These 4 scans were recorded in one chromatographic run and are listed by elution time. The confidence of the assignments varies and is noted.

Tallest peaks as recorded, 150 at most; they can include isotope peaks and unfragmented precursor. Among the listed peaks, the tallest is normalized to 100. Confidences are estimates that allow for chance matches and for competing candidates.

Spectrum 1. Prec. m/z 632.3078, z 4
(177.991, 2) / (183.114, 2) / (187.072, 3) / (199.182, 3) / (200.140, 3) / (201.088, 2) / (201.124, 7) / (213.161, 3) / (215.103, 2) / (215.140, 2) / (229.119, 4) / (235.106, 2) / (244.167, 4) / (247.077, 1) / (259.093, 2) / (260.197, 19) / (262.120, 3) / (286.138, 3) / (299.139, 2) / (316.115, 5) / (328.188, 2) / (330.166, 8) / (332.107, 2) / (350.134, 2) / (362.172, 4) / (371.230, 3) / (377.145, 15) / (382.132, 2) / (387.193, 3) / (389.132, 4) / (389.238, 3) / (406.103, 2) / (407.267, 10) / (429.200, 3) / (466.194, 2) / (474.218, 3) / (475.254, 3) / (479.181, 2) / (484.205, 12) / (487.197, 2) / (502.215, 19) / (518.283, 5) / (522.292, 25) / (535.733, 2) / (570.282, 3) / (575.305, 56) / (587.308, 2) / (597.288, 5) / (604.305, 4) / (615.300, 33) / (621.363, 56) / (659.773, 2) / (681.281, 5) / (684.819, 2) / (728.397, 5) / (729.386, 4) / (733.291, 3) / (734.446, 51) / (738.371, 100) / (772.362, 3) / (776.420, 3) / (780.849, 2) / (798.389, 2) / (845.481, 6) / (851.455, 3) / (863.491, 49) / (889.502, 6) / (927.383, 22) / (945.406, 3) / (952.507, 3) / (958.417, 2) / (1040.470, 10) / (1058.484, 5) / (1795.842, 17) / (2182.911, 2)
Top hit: FNDMAGNEEAKEEVVEIVDFLK (90%)
Peaks accounted for: 260.197 [y2], 407.267 [y3], 522.292 [y4], 621.363 [y5], 734.446 [y6], 863.491 [y7], 262.120 [b2], 377.145 [b3], 733.291 [b13^2], 845.481 [y7-H2O], 659.773 [b12-H2O^2], 328.188 [internal EVV], 362.172 [internal VDF], 475.254 [internal IVDF]
Apparently also in the isolation window: LGDTDLIAEVEHDYTIYGEELK, 4+, precursor 631.56. Ions: 286.138 [b3], 389.238 [y3], 502.215 [b5], 518.283 [y4], 575.305 [y5], 615.300 [b6], 738.371 [y6], 851.455 [y7], 1795.842 [y15]

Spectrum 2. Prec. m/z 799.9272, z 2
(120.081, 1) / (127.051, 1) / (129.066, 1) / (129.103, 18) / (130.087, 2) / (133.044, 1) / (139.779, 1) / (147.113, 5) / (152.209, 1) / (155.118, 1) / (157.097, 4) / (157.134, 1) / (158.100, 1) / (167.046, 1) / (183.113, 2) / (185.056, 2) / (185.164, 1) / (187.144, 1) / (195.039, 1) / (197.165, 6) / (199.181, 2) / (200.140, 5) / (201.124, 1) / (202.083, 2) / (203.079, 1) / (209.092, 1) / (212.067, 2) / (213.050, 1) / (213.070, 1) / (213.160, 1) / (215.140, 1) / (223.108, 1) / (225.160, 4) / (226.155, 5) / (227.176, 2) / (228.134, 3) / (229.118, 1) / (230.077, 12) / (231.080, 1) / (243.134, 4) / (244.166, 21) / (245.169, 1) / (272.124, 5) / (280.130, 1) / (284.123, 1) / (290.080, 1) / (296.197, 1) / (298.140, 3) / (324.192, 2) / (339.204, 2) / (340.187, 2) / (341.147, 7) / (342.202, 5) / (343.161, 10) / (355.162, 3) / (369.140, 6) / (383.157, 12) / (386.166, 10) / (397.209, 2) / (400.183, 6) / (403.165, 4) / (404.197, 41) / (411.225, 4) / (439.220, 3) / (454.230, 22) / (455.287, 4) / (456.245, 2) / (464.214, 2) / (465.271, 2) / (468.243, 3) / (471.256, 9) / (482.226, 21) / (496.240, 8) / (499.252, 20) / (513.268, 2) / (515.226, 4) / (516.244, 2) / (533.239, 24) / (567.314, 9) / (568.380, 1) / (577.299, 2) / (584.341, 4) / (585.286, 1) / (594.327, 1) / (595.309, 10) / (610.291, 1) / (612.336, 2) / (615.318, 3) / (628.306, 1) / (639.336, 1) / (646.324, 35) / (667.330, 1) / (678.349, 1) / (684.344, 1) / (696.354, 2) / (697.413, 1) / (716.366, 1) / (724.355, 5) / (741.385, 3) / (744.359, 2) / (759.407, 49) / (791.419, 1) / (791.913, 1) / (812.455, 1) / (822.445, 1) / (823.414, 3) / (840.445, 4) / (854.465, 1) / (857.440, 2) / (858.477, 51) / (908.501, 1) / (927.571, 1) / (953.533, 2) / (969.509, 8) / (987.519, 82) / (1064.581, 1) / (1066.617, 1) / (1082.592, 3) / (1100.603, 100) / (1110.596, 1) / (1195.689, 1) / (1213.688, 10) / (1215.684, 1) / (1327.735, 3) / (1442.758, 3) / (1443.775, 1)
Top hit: GVDNLLEVLLEC[+57.0215]PK (99%)
Peaks accounted for: 147.113 [y1], 244.166 [y2], 404.197 [y3], 533.239 [y4], 646.324 [y5], 759.407 [y6], 858.477 [y7], 987.519 [y8], 1100.603 [y9], 1213.688 [y10], 1327.735 [y11], 1442.758 [y12], 157.097 [b2], 272.124 [b3], 386.166 [b4], 499.252 [b5], 612.336 [b6], 741.385 [b7], 840.445 [b8], 953.533 [b9], 1066.617 [b10], 130.087 [y1-NH3], 226.155 [y2-H2O], 515.226 [y4-H2O], 969.509 [y8-H2O], 1082.592 [y9-H2O], 369.140 [b4-NH3], 482.226 [b5-NH3], 594.327 [b6-H2O], 595.309 [b6-NH3], 724.355 [b7-NH3], 823.414 [b8-NH3], 129.103 [a2], 471.256 [a5], 584.341 [a6], 812.455 [a8], 791.419 [precursor-NH3^2], 185.164 [internal VL-CO], 199.181 [internal LL-CO], 200.140 [internal NL-CO], 201.124 [internal EV-CO], 202.083 [internal DN-CO], 213.160 [internal VL], 215.140 [internal LE-CO], 227.176 [internal LL], 228.134 [internal NL], 229.118 [internal EV], 230.077 [internal DN], 243.134 [internal LE], 290.080 [internal EC[+57.0215]], 324.192 [internal LEV-H2O], 342.202 [internal LEV], 343.161 [internal DNL], 403.165 [internal LEC[+57.0215]], 455.287 [internal LLEV], 456.245 [internal DNLL], 133.044 [imm C(cam)], 158.100 [b2 isotope], 231.080 [internal DN isotope], 245.169 [y2 isotope]

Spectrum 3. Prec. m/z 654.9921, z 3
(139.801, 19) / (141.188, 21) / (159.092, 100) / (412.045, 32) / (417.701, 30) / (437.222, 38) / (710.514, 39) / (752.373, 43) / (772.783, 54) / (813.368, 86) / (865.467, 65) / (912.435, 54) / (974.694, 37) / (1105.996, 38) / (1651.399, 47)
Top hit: AHDLFPALWVC[+57.0215]DLFMK (90%)
Peaks accounted for: 813.368 [y6], 912.435 [y7], 437.222 [b4], 752.373 [b7], 865.467 [b8], 159.092 [imm W]

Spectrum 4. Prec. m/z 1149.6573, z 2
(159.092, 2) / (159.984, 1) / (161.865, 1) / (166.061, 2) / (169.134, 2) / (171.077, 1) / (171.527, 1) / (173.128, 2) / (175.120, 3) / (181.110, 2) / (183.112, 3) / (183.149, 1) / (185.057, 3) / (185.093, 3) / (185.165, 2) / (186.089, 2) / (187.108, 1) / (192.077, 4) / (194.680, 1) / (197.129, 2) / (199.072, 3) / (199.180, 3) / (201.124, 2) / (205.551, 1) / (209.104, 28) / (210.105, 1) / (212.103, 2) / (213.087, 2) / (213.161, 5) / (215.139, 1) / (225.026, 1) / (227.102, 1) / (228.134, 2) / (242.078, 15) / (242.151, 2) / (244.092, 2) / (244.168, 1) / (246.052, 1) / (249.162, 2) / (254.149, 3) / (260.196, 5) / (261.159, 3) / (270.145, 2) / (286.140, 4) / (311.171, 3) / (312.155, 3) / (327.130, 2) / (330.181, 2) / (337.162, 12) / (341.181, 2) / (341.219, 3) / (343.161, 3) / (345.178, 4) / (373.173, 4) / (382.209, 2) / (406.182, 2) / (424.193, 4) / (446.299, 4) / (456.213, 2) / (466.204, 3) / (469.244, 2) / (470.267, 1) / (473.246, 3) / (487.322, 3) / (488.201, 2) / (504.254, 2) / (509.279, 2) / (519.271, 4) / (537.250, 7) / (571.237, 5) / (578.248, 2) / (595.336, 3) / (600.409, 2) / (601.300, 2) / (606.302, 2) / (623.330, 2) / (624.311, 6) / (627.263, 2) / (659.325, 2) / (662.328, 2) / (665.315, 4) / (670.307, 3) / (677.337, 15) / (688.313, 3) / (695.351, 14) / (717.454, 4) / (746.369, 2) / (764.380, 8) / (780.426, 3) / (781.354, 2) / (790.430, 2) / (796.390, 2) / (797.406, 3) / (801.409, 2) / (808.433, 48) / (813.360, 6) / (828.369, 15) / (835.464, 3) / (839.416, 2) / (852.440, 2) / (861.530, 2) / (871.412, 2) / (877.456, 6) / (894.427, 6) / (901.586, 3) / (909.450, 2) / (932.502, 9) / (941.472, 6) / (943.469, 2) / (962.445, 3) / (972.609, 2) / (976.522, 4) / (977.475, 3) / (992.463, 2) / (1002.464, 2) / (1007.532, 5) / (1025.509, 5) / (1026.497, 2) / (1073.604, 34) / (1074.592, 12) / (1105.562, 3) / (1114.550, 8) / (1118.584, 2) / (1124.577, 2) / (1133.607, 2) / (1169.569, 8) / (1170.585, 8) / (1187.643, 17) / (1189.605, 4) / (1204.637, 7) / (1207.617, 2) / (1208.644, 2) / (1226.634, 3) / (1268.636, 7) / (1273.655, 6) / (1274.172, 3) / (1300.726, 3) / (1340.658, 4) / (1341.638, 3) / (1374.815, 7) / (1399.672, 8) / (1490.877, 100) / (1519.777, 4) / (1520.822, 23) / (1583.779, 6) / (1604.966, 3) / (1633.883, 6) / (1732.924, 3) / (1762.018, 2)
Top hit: AHQSLSAIPLSSSLYAIISVLK (45%); else AHQSLSAIPISSSLYAIISVLK (45%)
These differ only by I and L, which have the same mass.
Peaks accounted for, taking the likeliest candidate: 260.196 [y2], 446.299 [y4], 1490.877 [y14], 1762.018 [y17], 209.104 [b2], 337.162 [b3], 424.193 [b4], 624.311 [b6], 695.351 [b7], 808.433 [b8], 406.182 [b4-H2O], 519.271 [b5-H2O], 606.302 [b6-H2O], 677.337 [b7-H2O], 790.430 [b8-H2O], 181.110 [a2], 210.105 [b2 isotope]

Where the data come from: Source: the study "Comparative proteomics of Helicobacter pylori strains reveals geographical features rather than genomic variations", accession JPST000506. Sample conditions: organism: Helicobacter pylori. Proteolysis was carried out with trypsin.